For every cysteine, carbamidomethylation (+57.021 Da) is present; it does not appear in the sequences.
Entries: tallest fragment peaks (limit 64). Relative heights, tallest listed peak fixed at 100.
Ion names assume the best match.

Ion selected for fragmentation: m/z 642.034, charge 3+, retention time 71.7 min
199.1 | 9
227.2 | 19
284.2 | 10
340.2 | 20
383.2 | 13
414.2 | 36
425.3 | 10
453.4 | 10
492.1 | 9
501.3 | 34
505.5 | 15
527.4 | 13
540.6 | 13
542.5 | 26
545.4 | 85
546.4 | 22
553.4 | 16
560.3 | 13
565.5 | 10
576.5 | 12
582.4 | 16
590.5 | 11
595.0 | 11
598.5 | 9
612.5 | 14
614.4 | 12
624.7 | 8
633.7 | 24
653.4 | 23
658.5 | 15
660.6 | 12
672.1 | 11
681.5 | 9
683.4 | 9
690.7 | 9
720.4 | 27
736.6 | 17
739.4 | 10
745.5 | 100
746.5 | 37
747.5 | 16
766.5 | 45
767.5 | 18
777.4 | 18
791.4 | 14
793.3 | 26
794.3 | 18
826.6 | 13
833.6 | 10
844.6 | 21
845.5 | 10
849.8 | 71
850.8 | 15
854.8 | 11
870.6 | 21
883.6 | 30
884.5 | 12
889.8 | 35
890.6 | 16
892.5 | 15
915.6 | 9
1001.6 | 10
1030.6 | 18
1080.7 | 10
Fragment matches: 545.4 y5 | 658.5 y6 | 745.5 y7 | 844.6 y8 | 915.6 y9 | 1030.6 y10 | 672.1 y13²⁺ | 736.6 y14²⁺ | 793.3 y15²⁺ | 849.8 y16²⁺ | 227.2 b2 | 340.2 b3 | 453.4 b4 | 582.4 b5 | 653.4 b6 | 766.5 b7 | 505.5 b9²⁺ | 1080.7 b10 | 590.5 b11²⁺ | 690.7 b13²⁺ | 889.8 b17²⁺ | 527.4 y5-H2O | 826.6 y8-H2O | 681.5 b13-H2O²⁺ | 199.1 a2 | 425.3 a4 | 546.4 y5 iso1 | 746.5 y7 iso1 | 767.5 b7 iso1 | 845.5 y8 iso1
Sequence: PELIEAIKDAVSIPVMAK (high)
Modifications: none; Bond coverage: 13 of 17; Source protein: Pyridoxal 5'-phosphate synthase subunit PdxS (pdxS, A0A9X5LS62); Residues: 75-92; Specificity: one end was not made by the enzyme; Residues the ladder does not order: P1-E2, P14-A17

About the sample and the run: The sample was taken from Cutibacterium granulosum DSM 20700. The sample was digested using trypsin. Recorded with CID fragmentation (instrument: Orbitrap Fusion Lumos). Fragments were measured at unit resolution, so match them within 0.5 m/z.